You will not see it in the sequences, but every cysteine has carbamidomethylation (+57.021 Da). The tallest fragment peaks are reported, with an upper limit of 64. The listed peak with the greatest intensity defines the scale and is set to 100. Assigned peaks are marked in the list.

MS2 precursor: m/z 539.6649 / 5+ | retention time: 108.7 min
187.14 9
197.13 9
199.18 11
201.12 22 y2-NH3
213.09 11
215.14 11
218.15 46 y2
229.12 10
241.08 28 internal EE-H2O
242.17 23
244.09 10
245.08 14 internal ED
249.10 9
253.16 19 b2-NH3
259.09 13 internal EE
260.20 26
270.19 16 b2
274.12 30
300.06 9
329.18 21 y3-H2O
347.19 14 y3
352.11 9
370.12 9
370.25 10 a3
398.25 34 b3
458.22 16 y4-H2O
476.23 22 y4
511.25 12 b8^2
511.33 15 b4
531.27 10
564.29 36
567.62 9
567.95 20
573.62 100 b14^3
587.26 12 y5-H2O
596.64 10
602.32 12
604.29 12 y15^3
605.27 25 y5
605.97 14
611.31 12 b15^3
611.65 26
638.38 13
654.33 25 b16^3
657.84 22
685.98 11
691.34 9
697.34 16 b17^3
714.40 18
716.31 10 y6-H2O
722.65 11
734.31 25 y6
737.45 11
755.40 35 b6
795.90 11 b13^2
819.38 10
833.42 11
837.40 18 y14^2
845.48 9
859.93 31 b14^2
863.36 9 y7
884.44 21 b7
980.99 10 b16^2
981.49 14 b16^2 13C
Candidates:
1) LRQLEDEHNGLREQLEEEEEAK (99%)
Precursor error: -0.4 ppm
Bond coverage: 14 of 21
Protein match: Myosin-9 (MYH9, A0A671YF00)
Protein positions: 1343-1364
Precursor neutral mass: 2693.288 Da
Order not shown by the fragments: L1-R2, E5-D6, N9-E13, A21-K22

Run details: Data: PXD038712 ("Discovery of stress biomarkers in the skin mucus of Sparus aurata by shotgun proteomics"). organism=Sparus aurata. The sample: material: skin mucus; treatment: hypoxia. Cleaved with trypsin. Instrument for these spectra: Q Exactive.